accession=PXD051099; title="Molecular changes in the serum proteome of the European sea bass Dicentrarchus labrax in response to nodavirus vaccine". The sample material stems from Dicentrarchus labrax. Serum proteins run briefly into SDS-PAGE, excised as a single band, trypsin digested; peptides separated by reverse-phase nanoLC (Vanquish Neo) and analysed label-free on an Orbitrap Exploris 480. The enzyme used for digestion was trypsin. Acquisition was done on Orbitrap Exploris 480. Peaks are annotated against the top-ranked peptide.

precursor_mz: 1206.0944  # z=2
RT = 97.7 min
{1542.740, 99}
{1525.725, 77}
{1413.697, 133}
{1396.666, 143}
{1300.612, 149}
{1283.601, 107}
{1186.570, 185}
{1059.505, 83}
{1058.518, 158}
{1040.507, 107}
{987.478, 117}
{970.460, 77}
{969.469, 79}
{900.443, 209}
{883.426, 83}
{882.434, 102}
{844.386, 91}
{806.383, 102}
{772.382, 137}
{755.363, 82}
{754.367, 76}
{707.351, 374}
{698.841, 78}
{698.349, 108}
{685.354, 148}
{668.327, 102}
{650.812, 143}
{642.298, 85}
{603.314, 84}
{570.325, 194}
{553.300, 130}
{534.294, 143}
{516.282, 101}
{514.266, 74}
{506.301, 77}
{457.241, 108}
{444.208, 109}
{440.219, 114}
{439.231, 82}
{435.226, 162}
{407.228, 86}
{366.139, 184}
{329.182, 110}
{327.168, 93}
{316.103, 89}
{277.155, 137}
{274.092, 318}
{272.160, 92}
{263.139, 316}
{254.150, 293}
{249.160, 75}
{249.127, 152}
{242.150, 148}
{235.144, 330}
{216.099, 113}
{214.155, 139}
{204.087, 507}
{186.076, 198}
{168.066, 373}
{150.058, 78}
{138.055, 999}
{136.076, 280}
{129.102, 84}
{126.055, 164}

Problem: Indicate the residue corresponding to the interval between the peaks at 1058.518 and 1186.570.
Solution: Taking the difference yields 128.052, in agreement with glutamine (Q), residue mass 128.059.

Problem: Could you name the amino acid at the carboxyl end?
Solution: Methionine (M).

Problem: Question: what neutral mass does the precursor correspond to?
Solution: Subtract 1.00728 from the m/z and multiply the result by 2: 2410.174 Da.

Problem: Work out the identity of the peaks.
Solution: 150.058 is y1; 249.127 is y2; 242.150 is b2; 329.182 is b3; 457.241 is b4; 570.325 is b5; 685.354 is b6; 772.382 is b7; 900.443 is b8; 987.478 is b9; 1058.518 is b10; 1186.570 is b11; 1300.612 is b12; 1413.697 is b13; 1542.740 is b14; 439.231 is b4-H2O; 440.219 is b4-NH3; 553.300 is b5-NH3; 668.327 is b6-NH3; 754.367 is b7-H2O; 755.363 is b7-NH3; 882.434 is b8-H2O; 969.469 is b9-H2O; 1040.507 is b10-H2O; 1396.666 is b13-NH3; 1525.725 is b14-NH3; 214.155 is a2; 254.150 is GTL-H2O internal; 272.160 is GTL internal; 435.226 is GTLY internal; 444.208 is SQLD internal; 136.076 is immonium Y

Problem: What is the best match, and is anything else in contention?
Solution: QISQLDSQSAQNIESVGTLYVM [secure]

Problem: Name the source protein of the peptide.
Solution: Fibrinogen C-terminal domain-containing protein (fga, A0A8C4DM08), residues 197 to 218.

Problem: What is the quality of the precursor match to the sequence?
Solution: The m/z should be 1206.0916 in theory, so the error is +2.3 ppm.